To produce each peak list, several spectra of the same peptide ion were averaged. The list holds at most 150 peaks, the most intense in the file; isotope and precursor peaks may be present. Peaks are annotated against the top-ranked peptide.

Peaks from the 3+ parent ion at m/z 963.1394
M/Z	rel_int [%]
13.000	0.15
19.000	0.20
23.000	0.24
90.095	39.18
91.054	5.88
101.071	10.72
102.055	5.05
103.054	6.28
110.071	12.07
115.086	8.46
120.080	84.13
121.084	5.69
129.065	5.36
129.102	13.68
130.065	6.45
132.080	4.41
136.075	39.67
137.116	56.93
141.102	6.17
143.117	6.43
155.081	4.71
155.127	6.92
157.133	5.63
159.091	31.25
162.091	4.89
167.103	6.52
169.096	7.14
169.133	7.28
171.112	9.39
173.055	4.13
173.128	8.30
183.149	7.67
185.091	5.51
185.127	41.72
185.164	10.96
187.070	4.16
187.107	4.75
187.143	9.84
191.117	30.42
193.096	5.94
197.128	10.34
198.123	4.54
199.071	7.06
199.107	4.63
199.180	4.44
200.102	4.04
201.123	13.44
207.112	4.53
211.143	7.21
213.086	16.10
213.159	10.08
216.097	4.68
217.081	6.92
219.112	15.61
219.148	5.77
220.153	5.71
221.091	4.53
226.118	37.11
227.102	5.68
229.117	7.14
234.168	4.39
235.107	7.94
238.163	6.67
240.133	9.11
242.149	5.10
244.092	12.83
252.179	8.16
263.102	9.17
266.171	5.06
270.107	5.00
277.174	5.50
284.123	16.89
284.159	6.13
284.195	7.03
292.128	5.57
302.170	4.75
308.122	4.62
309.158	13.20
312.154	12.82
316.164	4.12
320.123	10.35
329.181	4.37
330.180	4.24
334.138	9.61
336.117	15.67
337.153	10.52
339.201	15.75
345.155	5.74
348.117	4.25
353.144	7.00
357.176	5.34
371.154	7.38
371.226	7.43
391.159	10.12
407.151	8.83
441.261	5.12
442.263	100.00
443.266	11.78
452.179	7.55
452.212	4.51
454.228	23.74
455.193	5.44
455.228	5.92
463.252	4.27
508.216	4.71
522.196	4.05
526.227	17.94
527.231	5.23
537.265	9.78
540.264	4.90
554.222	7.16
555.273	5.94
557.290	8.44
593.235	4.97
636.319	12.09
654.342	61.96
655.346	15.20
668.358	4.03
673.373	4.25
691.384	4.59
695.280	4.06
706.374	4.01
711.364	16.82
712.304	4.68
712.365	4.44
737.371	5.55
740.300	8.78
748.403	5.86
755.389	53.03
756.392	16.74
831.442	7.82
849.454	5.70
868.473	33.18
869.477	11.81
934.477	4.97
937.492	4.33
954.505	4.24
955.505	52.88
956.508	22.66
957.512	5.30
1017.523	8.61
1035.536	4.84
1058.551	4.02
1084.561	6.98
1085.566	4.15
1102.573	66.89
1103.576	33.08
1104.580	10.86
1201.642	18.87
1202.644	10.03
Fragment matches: Q immonium = 101.07, F immonium = 120.08, F immonium isotope = 121.08, Y immonium = 136.08, W immonium = 159.09, a2+ = 191.12, b2+ = 219.11, b3+ = 334.14, b4+ = 391.16, a5+ = 526.23, a5+ isotope = 527.23, b5+ = 554.22, a6+ = 712.30, b6+ = 740.30
What it could be:
- AFDGYWGTK(deam)PQIDTLVF(deam)SITPDASVR(cit) (55%)

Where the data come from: Sample source (organism): Escherichia coli. Fragmentation: HCD.